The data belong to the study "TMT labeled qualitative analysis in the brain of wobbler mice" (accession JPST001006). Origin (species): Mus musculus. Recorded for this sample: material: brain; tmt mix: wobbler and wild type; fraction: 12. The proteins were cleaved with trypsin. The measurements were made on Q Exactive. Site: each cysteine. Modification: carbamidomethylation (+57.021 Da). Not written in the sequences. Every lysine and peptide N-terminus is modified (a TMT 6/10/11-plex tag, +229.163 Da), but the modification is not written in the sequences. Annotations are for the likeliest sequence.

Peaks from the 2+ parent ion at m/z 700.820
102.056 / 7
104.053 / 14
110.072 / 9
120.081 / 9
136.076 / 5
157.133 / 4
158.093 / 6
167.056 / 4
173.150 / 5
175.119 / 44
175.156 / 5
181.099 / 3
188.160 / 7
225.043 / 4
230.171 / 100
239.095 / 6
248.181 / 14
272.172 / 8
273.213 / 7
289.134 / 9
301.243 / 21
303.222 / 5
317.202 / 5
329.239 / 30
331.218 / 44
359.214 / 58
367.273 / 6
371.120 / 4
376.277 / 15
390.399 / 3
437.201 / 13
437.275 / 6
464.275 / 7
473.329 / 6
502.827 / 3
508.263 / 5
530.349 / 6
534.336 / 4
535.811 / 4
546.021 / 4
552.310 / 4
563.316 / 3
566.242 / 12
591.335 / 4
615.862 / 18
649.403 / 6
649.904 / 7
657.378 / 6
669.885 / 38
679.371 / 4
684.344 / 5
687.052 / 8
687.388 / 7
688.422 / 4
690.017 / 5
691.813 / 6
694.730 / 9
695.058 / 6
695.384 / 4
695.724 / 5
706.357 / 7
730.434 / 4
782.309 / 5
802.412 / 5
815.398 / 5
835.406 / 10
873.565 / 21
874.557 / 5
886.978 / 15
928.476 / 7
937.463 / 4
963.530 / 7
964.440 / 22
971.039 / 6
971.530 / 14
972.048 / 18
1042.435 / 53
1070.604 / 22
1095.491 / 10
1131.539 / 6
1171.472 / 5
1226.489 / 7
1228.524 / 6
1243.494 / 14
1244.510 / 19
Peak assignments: 175.12 y1, 437.20 y3, 566.24 y4, 1042.44 y8, 359.21 b1, 706.36 b4, 835.41 b5, 964.44 b6, 1095.49 b7, 158.09 y1-NH3, 289.13 y2-NH3, 331.22 a1, 591.34 a3, 691.81 precursor-H2O^2, 102.06 E immonium, 104.05 M immonium, 136.08 Y immonium, 230.17 whole tag
First choice: EPYSEEMMR
Probability correct: 99%
Competing matches: nothing close
Modifications: only the fixed ones
Share of listed intensity explained: 43%
Cleavages seen: 6 of 8
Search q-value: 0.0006
Taxon: Mus musculus